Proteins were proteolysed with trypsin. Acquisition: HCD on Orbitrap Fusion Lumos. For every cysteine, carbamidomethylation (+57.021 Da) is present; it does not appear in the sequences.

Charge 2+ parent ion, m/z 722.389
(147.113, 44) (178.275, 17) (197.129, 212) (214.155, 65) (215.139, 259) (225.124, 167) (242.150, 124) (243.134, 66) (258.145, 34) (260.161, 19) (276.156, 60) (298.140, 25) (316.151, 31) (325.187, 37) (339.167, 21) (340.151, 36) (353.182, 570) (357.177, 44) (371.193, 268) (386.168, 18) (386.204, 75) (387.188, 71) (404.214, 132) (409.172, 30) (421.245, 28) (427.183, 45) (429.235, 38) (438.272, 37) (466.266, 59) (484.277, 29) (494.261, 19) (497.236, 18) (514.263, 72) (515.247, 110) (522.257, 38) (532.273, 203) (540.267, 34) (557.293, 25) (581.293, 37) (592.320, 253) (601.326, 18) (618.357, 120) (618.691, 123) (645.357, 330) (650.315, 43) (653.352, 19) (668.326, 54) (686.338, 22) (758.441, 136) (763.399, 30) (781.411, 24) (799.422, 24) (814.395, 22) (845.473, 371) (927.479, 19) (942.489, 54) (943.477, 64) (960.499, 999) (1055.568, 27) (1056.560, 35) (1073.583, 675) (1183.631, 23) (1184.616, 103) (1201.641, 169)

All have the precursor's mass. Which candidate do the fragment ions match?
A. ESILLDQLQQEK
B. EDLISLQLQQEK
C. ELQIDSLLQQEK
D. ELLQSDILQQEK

C fits best.

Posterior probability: 99%
Assigned peaks:
147.113: y1
214.155: internal LQ-CO
215.139: a2
225.124: b2-H2O
242.150: internal LQ
243.134: b2
258.145: y2-H2O
276.156: y2
298.140: internal IDS-H2O
316.151: internal IDS
353.182: b3-H2O
357.177: internal QID
371.193: b3
386.168: internal QQE
386.204: y3-H2O
387.188: y3-NH3
404.214: y3
429.235: internal IDSL
466.266: b4-H2O
484.277: b4
514.263: y4-H2O
515.247: y4-NH3
532.273: y4
581.293: b5-H2O
592.320: y10-H2O++
601.326: y10++
645.357: y5
668.326: b6-H2O
686.338: b6
758.441: y6
781.411: b7-H2O
799.422: b7
845.473: y7
942.489: y8-H2O
943.477: y8-NH3
960.499: y8
1055.568: y9-H2O
1056.560: y9-NH3
1073.583: y9
1183.631: y10-H2O
1184.616: y10-NH3
1201.641: y10